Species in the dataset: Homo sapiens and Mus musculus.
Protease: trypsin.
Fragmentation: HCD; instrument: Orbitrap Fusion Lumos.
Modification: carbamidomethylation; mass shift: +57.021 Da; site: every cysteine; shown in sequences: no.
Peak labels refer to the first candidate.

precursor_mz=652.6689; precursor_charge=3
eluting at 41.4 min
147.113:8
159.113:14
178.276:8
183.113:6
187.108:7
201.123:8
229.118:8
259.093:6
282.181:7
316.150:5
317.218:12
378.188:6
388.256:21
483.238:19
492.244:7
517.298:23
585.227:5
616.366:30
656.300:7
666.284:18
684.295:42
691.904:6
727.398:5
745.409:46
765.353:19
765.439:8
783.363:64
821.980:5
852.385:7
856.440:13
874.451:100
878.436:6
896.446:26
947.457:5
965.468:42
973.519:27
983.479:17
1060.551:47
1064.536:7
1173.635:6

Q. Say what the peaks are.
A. 147.113 is y1+; 159.113 is y3++; 183.113 is internal-LS-H2O; 187.108 is internal-SV; 201.123 is internal-LS; 229.118 is internal-VE; 259.093 is internal-EE; 316.150 is internal-SVE; 317.218 is y3+; 388.256 is y4+; 483.238 is b10-H2O++; 492.244 is b10++; 517.298 is y5+; 585.227 is b6+; 616.366 is y6+; 656.300 is a7+; 666.284 is b7-H2O+; 684.295 is b7+; 727.398 is y7-H2O+; 745.409 is y7+; 765.353 is b8-H2O+; 783.363 is b8+; 856.440 is y8-H2O+; 874.451 is y8+; 878.436 is b9-H2O+; 896.446 is b9+; 965.468 is b10-H2O+; 973.519 is y9+; 983.479 is b10+; 1060.551 is y10+; 1064.536 is b11-H2O+; 1173.635 is y11+

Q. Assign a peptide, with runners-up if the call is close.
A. ESSHSGVVLSVEEVEAGLK 0.99

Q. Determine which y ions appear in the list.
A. y1, y3, y4, y5, y6, y7, y8, y9, y10 and y11.

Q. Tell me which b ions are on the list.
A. b6, b7, b8, b9 and b10.